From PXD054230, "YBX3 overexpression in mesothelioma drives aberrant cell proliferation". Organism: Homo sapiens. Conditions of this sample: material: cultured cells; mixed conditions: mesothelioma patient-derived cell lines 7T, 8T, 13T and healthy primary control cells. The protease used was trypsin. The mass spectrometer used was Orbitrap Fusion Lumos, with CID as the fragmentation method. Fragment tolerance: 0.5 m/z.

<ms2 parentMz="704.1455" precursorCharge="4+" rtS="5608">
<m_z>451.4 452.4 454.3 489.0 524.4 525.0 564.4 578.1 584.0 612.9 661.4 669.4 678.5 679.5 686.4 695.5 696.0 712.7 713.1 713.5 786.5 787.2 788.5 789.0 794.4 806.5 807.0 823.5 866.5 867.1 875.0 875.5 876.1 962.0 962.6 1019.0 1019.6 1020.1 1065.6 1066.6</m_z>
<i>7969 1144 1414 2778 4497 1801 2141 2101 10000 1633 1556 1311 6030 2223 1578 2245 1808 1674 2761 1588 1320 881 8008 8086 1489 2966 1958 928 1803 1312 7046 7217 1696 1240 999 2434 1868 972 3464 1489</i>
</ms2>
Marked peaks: [(451.4, "y(1)"), (452.4, "y(1) isotope"), (564.4, "y(2)"), (612.9, "y(8)++"), (661.4, "y(3)-NH3"), (678.5, "y(3)"), (679.5, "y(3) isotope"), (695.5, "b(11)++"), (713.1, "y(10)++"), (786.5, "b(13)-H2O++"), (794.4, "b(5)"), (875.5, "y(13)++"), (962.0, "b(16)++"), (1019.0, "b(17)++"), (1065.6, "b(8)"), (1066.6, "b(8) isotope")]
Rank 1: [TMTpro]-TPSFGISAPQVSIPDVNVNLK[TMTpro], carrying a sodium ion in place of a proton (+21.982 Da) at an undetermined site - 0.40